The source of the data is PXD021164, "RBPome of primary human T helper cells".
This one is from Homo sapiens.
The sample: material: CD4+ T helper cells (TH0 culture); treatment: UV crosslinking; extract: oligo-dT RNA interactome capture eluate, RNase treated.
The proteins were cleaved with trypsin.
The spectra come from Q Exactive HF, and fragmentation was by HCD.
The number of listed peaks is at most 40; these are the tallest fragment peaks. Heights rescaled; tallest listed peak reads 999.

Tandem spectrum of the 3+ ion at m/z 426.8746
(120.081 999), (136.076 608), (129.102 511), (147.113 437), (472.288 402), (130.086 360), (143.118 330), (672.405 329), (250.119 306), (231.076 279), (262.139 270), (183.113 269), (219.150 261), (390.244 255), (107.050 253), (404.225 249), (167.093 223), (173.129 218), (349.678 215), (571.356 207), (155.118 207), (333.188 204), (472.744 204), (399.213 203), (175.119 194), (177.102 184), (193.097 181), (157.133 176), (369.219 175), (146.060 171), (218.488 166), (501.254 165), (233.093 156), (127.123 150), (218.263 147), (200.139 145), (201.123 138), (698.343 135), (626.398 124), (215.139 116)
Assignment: NYGFVH(cam)IEDK, probability 55%; or NYGFVHIE(cam)DK, probability 20%
Positional isomers that this scan does not fully resolve.
Measured neutral mass: 1277.602 Da
Marked peaks, assuming the first: imm(F) at 120.081, y1-H2O at 129.102, y1-NH3 at 130.086, imm(Y) at 136.076, y1 at 147.113, a2 at 250.119, y2 at 262.139, y5 2+ at 349.678, y6 2+ at 399.213, y7 2+ at 472.744, y8 2+ at 501.254, y5 at 698.343